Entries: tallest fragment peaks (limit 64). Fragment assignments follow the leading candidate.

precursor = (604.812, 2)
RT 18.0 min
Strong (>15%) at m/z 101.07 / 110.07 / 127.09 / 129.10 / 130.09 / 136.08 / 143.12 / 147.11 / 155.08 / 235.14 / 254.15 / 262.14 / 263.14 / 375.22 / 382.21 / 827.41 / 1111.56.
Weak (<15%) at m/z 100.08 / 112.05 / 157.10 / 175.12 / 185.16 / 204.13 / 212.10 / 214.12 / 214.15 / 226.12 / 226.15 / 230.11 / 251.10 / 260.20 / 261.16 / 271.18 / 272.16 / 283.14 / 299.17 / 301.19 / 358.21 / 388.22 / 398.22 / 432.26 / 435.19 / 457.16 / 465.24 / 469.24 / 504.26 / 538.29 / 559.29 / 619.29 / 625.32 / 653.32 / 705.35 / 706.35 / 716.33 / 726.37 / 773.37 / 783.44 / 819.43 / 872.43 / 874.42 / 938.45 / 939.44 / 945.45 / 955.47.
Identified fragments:
147.11,y1
262.14,y2
375.22,y3
538.29,y4
625.32,y5
726.37,y6
827.41,y7
955.47,y8
1111.56,y10
155.08,b2
254.15,b3
382.21,b4
129.10,y1-H2O
130.09,y1-NH3
938.45,y8-NH3
469.24,y8-H2O++
465.24,b5-H2O
653.32,b7-H2O
127.09,a2
226.15,a3
157.10,internal GV
212.10,internal QT-H2O
230.11,internal QT
251.10,internal SY
101.07,imm. Q
136.08,imm. Y
Shortlist:
* PGVQTTSYIDK 0.99
Modifications: none | Molecular formula: C53H85N13O19 | Share of listed intensity explained: 61% | Precursor neutral mass: 1207.609 Da | Order not fixed by the main ion series: none

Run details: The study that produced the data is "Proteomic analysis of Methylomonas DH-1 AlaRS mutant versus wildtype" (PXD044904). Sample species: Methylomonas sp. The sample: strain: DH-1; material: cells; medium: nitrate mineral salts medium with 20% methane. Proteins were proteolysed with trypsin. MS/MS on Q Exactive Plus, fragmentation by HCD.